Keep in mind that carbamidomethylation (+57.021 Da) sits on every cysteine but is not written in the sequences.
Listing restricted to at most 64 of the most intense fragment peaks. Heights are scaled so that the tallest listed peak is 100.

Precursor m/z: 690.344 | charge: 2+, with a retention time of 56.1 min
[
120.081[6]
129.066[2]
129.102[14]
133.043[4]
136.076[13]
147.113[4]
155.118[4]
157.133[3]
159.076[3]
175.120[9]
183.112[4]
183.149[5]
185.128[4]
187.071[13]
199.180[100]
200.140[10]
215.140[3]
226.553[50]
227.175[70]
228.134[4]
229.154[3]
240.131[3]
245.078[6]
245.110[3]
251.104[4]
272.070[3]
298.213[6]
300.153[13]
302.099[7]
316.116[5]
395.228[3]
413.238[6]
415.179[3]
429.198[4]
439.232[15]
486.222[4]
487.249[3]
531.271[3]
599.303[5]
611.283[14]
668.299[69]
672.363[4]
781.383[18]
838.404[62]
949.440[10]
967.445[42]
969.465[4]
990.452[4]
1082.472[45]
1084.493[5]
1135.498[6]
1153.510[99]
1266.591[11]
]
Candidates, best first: {"LLADEGLGGDRTY": 0.99}
Cleavages seen: 9 of 12
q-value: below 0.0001
Source protein: CRISPR system Cms protein Csm4 (Ferpe_1551, H9UDM5)
Taxon: Fervidobacterium pennivorans
Specificity: one end was not made by the enzyme
Stretches of unproven order: G9-D10, R11-Y13
Marked peaks: 439.232 -> y3, 611.283 -> y5, 668.299 -> y6, 781.383 -> y7, 838.404 -> y8, 967.445 -> y9, 1082.472 -> y10, 1153.510 -> y11, 1266.591 -> y12, 227.175 -> b2, 298.213 -> b3, 413.238 -> b4, 599.303 -> b6, 949.440 -> y9-H2O, 1135.498 -> y11-H2O, 395.228 -> b4-H2O, 199.180 -> a2, 157.133 -> int. LA-CO, 159.076 -> int. AD-CO, 185.128 -> int. LA, 187.071 -> int. AD, 228.134 -> int. GLG, 245.078 -> int. DE, 300.153 -> int. LAD, 302.099 -> int. DEG, 316.116 -> int. ADE, 415.179 -> int. DEGL, 429.198 -> int. LADE, 136.076 -> immonium Y

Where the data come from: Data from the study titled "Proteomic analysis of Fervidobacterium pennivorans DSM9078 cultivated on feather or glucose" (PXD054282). Sample source (organism): Fervidobacterium pennivorans DSM 9078. The sample: strain: DSM 9078; genome: CP003260. Enzyme used for proteolysis: trypsin. Run on Orbitrap Exploris 480.